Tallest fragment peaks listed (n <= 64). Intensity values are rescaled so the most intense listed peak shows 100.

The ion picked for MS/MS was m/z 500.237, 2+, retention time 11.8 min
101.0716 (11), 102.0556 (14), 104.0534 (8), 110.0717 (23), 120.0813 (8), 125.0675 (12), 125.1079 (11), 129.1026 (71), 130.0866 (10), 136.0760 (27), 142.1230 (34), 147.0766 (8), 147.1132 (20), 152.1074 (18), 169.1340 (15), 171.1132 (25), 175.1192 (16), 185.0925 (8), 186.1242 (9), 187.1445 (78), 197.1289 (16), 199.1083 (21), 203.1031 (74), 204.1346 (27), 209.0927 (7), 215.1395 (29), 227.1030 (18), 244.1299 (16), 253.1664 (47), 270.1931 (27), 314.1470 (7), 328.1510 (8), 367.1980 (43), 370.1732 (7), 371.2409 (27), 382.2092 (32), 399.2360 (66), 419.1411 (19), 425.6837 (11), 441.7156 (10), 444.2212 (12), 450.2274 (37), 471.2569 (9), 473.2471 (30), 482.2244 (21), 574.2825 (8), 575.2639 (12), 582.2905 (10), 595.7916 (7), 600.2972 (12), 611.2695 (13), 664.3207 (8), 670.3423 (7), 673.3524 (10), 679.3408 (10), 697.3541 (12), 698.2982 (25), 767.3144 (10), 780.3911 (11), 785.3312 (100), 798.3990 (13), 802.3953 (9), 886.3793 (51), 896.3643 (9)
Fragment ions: y(1) +K (147.1132), y(2) +G (204.1346), y(3) +Y (367.1980), y(4) +D (482.2244), y(5) +E (611.2695), y(6) +S (698.2982), y(7) +S (785.3312), y(8) +T (886.3793), b(2) +LT (215.1395), y(1)-H2O (129.1026), y(1)-NH3 (130.0866), y(2)-H2O (186.1242), y(7)-H2O (767.3144), b(2)-H2O (197.1289), a(2) (187.1445), internal SSED (419.1411), imm E (102.0556), imm Y (136.0760)
Proposed peptides:
1. LTSSEDYGK (99%)
Formula: C42H66N10O18; Monoisotopic mass: 998.4557 Da; Explained intensity: 42%; Cleavages seen: 8 of 8; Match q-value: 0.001; Source protein: Spectrin alpha chain, non-erythrocytic 1-like (LOC116308157, A0A6P8J9G7); Position in protein: 1732-1740; Measured neutral mass: 998.459 Da; Cleavage: one end was not made by the enzyme; Order taken from the database: none

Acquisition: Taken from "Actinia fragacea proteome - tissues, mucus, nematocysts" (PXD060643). Sampled organism(s): Actinia fragacea. Experimental condition: extract: SDT buffer protein extract, trypsin digest. Enzyme: trypsin. Instrument and fragmentation method: Q Exactive HF, HCD.